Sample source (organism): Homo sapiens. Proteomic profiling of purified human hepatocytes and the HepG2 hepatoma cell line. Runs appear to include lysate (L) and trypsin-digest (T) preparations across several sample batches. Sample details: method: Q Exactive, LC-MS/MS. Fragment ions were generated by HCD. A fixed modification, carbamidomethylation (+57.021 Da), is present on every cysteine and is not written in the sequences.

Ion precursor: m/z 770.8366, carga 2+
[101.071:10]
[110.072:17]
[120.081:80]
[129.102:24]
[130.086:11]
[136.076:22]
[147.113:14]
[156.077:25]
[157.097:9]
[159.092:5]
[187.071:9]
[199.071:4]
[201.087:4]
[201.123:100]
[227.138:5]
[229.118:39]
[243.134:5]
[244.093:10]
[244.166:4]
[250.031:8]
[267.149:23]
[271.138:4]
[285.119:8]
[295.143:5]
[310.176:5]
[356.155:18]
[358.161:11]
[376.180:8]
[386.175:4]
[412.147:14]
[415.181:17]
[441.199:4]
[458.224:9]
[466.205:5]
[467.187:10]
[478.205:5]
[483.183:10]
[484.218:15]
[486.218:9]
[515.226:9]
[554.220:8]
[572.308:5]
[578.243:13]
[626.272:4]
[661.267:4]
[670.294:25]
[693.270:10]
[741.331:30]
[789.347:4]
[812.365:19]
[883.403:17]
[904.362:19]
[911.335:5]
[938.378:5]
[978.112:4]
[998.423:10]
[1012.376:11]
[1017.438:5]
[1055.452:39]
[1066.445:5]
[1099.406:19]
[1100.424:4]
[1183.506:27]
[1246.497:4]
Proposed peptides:
1. DLEGAGDAAAWQAEH 99%
Modified residues: none | Calculated monoisotopic mass: 1539.6590 Da | Mass error: -0.2 ppm | Backbone bonds with an ion: 13 of 14 | From protein: Protein adenylyltransferase SelO, mitochondrial (SELENOO, Q9BVL4) | Organism: Homo sapiens
Identified fragments:
ion	m/z
Q immonium	101.071
H immonium	110.072
y1	156.077
W immonium	159.092
internal-EG	187.071
internal-AE	201.087
a2	201.123
b2	229.118
internal-LE	243.134
internal-AGD	244.093
y2	285.119
y3	356.155
b3	358.161
b4	415.181
a5	458.224
y4-H2O	466.205
y4-NH3	467.187
y4	484.218
b5	486.218
internal-WQAE	515.226
y5	670.294
y6	741.331
y7	812.365
y8	883.403
y9	998.423
y10	1055.452
y12	1183.506